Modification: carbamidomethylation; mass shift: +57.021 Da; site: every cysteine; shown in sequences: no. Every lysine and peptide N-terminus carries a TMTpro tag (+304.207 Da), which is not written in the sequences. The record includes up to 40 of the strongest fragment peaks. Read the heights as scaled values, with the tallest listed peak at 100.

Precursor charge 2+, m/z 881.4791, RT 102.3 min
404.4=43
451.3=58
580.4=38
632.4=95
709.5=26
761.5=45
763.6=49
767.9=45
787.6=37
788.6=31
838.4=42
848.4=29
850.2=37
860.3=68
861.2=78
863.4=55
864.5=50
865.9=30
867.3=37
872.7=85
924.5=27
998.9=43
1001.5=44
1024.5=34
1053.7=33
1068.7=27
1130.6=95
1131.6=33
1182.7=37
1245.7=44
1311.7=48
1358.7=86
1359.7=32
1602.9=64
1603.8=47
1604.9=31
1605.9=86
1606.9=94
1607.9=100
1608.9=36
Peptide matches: {"VLDEYEEEK": "99%"}
PTMs: only the fixed ones | Elemental formula: C66[13C]14H126N12[15N]4O27 | Mass error: +6.1 ppm | Bond coverage: 8 of 8 | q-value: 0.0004 | Protein match: Nesprin-2 (SYNE2, Q8WXH0) | Organism: Homo sapiens | Measured neutral mass: 1760.944 Da
Ions assigned:
404.4=43 "b1+"
451.3=58 "y1+"
580.4=38 "y2+"
632.4=95 "b3+"
709.5=26 "y3+"
761.5=45 "b4+"
763.6=49 "n/a"
767.9=45 "n/a"
787.6=37 "n/a"
788.6=31 "n/a"
838.4=42 "y4+"
848.4=29 "n/a"
850.2=37 "n/a"
860.3=68 "n/a"
861.2=78 "n/a"
863.4=55 "n/a"
864.5=50 "n/a"
865.9=30 "n/a"
867.3=37 "n/a"
872.7=85 "parent-H2O++"
924.5=27 "b5+"
998.9=43 "n/a"
1001.5=44 "y5+"
1024.5=34 "n/a"
1053.7=33 "b6+"
1068.7=27 "n/a"
1130.6=95 "y6+"
1131.6=33 "y6+ iso1"
1182.7=37 "b7+"
1245.7=44 "y7+"
1311.7=48 "b8+"
1358.7=86 "y8+"
1359.7=32 "y8+ iso1"
1602.9=64 "n/a"
1603.8=47 "n/a"
1604.9=31 "n/a"
1605.9=86 "n/a"
1606.9=94 "n/a"
1607.9=100 "n/a"
1608.9=36 "n/a"

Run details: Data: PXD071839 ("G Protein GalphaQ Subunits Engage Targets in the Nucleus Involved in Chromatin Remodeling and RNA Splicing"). The biological source of the sample is Homo sapiens. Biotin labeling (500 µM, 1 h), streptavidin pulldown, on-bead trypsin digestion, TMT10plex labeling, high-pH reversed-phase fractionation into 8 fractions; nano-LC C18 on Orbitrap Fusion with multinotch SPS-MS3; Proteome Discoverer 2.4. Sample details: strain: HEK293A; material: cells; extract: streptavidin pulldown of biotinylated proteins; multiplexed conditions: Galphaq(Q209L)-TurboID, Galphaq(wild type)-TurboID, TurboID-CaaX control. Digestion was done with trypsin. Run on Orbitrap Fusion, fragmented with CID. Low-resolution MS/MS; allow 0.5 m/z on fragment masses.